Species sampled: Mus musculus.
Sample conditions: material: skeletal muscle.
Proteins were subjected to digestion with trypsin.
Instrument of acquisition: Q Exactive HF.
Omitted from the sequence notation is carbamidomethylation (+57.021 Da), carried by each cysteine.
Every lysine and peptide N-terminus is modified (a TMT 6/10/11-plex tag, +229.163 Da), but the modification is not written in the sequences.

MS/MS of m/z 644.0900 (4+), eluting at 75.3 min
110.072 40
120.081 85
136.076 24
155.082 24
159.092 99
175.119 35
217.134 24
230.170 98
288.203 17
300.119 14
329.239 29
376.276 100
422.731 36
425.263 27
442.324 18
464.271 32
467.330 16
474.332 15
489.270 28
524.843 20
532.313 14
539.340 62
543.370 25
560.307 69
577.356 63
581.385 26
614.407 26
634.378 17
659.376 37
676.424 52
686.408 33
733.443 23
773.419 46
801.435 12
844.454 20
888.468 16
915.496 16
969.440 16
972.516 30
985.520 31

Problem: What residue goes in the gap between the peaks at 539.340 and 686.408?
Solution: For a gap of 147.068, the match is phenylalanine (F), with residue mass 147.068.

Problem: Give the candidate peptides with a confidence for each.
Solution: VCAVNAAGVGPFSEPSDFYK
P(correct): 90%
Competing matches: none in contention

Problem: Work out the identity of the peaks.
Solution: 120.081 (F immonium), 136.076 (Y immonium), 155.082 (GP internal), 230.170 (whole tag), 300.119 (PSD internal), 329.239 (b1), 376.276 (y1), 489.270 (b2), 532.313 (a3), 539.340 (y2), 560.307 (b3), 659.376 (b4), 686.408 (y3), 773.419 (b5), 801.435 (y4), 844.454 (b6), 888.468 (y5), 915.496 (b7), 972.516 (b8), 985.520 (y6)

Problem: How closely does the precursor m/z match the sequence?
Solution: Error in ppm: +10.5 (calculated m/z 644.0832).